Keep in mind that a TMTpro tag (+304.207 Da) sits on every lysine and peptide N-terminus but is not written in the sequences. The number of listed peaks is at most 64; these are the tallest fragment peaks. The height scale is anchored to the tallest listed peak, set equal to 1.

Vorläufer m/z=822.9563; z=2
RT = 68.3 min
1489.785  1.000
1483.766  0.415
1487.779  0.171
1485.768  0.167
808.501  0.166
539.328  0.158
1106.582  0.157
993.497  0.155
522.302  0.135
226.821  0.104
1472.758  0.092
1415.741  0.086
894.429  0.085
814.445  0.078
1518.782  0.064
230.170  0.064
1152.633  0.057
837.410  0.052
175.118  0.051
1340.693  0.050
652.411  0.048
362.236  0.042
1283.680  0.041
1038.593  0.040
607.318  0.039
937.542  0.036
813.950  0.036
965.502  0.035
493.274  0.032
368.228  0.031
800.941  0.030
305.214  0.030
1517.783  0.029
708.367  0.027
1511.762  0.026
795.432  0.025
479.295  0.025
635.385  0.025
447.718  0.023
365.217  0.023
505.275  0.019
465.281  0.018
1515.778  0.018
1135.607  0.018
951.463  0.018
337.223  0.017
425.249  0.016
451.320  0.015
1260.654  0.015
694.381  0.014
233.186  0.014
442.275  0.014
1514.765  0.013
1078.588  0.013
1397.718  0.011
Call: GMNTEGVLPGPLR
Match confidence: 0.99
Alternative assignments: none
Molecular formula: C65[13C]7H122N18[15N]2O21S
Bond coverage: 11 of 12
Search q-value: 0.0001
Precursor neutral mass: 1643.898 Da
Residues whose order the peaks leave open: P11-L12
Fragment annotation:
1489.785  1.000 (unassigned)
1483.766  0.415 (unassigned)
1487.779  0.171 (unassigned)
1485.768  0.167 (unassigned)
808.501  0.166 (y(8))
539.328  0.158 (y(5))
1106.582  0.157 (b(8))
993.497  0.155 (b(7))
522.302  0.135 (y(5)-NH3)
226.821  0.104 (unassigned)
1472.758  0.092 (unassigned)
1415.741  0.086 (unassigned)
894.429  0.085 (b(6))
814.445  0.078 (precursor-NH3++)
1518.782  0.064 (unassigned)
230.170  0.064 (unassigned)
1152.633  0.057 (y(11))
837.410  0.052 (b(5))
175.118  0.051 (y(1))
1340.693  0.050 (b(11)-NH3)
652.411  0.048 (y(6))
362.236  0.042 (b(1))
1283.680  0.041 (y(12))
1038.593  0.040 (y(10))
607.318  0.039 (b(3))
937.542  0.036 (y(9))
813.950  0.036 (precursor-H2O++)
965.502  0.035 (a(7))
493.274  0.032 (b(2))
368.228  0.031 (y(3)-NH3)
800.941  0.030 (unassigned)
305.214  0.030 (cleaved tag)
1517.783  0.029 (unassigned)
708.367  0.027 (b(4))
1511.762  0.026 (unassigned)
795.432  0.025 (unassigned)
479.295  0.025 (unassigned)
635.385  0.025 (y(6)-NH3)
447.718  0.023 (unassigned)
365.217  0.023 (internal LPGP)
505.275  0.019 (unassigned)
465.281  0.018 (a(2))
1515.778  0.018 (unassigned)
1135.607  0.018 (y(11)-NH3)
951.463  0.018 (unassigned)
337.223  0.017 (unassigned)
425.249  0.016 (y(4)-NH3)
451.320  0.015 (unassigned)
1260.654  0.015 (b(10))
694.381  0.014 (unassigned)
233.186  0.014 (unassigned)
442.275  0.014 (y(4))
1514.765  0.013 (unassigned)
1078.588  0.013 (a(8))
1397.718  0.011 (unassigned)

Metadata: The peptides come from proteins digested with trypsin. MS instrument: Orbitrap Fusion Lumos.